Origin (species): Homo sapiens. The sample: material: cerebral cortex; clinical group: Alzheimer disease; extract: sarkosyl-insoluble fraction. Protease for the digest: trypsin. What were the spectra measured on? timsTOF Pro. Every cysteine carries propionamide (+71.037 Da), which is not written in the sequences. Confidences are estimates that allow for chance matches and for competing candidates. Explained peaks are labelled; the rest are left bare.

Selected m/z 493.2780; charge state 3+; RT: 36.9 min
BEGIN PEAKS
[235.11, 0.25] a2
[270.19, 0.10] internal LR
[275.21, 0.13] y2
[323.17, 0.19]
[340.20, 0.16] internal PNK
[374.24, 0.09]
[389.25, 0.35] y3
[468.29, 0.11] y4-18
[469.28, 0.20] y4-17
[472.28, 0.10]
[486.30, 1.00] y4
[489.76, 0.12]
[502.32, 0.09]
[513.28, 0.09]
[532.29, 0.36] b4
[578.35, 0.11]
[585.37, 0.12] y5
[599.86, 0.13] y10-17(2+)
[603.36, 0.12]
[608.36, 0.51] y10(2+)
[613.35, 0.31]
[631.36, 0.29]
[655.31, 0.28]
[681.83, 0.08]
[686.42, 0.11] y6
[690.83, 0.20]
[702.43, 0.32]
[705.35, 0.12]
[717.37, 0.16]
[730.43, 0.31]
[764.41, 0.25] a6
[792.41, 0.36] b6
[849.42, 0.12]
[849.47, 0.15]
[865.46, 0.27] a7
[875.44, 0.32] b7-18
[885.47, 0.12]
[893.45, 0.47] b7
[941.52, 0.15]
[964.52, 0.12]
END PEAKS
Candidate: DFLRPYTVPNKK - confident, 99%
Mods: none; Formula: C69H108N18O18; Error: +2.2 ppm; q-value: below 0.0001; Source protein: Proteasome subunit beta type-7 (PSMB7, Q99436); Position in protein: 227-238; Organism: Homo sapiens; Order not fixed by the main ion series: D1-F2, L3-R4, P5-Y6